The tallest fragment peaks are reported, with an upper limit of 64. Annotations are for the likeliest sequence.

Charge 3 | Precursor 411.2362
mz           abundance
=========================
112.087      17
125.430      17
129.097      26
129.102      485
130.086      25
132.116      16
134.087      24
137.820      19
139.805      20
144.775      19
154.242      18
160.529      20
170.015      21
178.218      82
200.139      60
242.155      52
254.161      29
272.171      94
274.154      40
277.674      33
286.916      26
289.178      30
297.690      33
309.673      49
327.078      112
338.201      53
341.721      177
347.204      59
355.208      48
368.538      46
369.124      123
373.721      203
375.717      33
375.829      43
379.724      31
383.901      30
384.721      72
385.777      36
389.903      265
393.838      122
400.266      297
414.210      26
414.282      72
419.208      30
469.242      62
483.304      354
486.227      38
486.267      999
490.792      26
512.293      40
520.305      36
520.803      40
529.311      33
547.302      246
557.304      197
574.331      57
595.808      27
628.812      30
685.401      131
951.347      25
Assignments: y3 (400.266); y4 (547.302); y4^2 (274.154); y5^2 (338.201); y6^2 (373.721); b4 (486.267); b5 (557.304); b6 (685.401); y1-H2O (129.102); y1-NH3 (130.086); y4-CH4SO (483.304); y4-CH4SO^2 (242.155); y6-CH4SO^2 (341.721); b4-NH3 (469.242); a5 (529.311); prec-CH4SO^3 (389.903); int. AK (200.139); int. PR (254.161); Imm-R-NH3 (112.087)
Match: RTLDAKM(ox)PRK (0.90)
Calculated monoisotopic mass: 1230.6867 Da
Bond coverage: 4 of 9
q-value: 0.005
Source protein: La-related protein 1 (LARP1, Q6PKG0)
Organism: Homo sapiens

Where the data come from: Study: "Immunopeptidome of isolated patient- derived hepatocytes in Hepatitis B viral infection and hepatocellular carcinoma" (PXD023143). The material is from Homo sapiens. Sample conditions: extract: HLA-I bound peptides (immunoprecipitation). Which protease was used? None; the peptides were measured undigested. Fragmentation was carried out by HCD, with Orbitrap Fusion Lumos as the instrument.